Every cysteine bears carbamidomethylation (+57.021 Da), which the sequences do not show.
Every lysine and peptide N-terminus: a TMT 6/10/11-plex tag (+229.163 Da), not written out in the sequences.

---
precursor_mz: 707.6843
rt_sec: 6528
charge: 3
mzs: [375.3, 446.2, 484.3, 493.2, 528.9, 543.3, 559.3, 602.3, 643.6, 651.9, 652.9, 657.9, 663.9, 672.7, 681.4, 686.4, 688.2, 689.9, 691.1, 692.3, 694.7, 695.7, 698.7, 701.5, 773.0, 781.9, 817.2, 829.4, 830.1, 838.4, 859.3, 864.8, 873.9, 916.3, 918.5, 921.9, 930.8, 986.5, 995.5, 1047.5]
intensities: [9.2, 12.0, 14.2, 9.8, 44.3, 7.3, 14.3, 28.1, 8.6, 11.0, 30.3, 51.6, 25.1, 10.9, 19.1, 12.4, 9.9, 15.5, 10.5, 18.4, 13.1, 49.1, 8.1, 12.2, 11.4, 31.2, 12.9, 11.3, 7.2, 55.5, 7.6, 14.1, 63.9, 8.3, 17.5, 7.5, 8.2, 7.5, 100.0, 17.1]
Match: ITVNGDSSAETEELANEI
Probability: 0.99
Alternative assignments: none found
Formula: C85[13C]4H146N21[15N]O37 | Theoretical neutral mass: 2120.0324 Da | Precursor mass error: -0.6 ppm | Matched intensity: 58% | Backbone bonds with an ion: 10 of 17 | Measured neutral mass: 2120.031 Da | Order not shown by the fragments: I1-V3, N4-D6, S7-A9, N16-E17
Labelled peaks: {"375.3": "y3", "446.2": "y4", "528.9": "b9-18(2+)", "543.3": "b3", "559.3": "y5", "602.3": "b10(2+)", "652.9": "b11(2+)", "686.4": "a5", "688.2": "y6", "773.0": "b13-18(2+)", "781.9": "b13(2+)", "829.4": "b6", "838.4": "b14(2+)", "873.9": "b15(2+)", "918.5": "y8", "921.9": "b16-18(2+)", "995.5": "b17(2+)", "1047.5": "y9"}

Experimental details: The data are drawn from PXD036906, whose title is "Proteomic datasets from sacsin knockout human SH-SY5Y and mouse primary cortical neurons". Sample organism: Mus musculus. Protease for the digest: trypsin. Frag. method: CID. Low-resolution MS/MS; allow 0.5 m/z on fragment masses.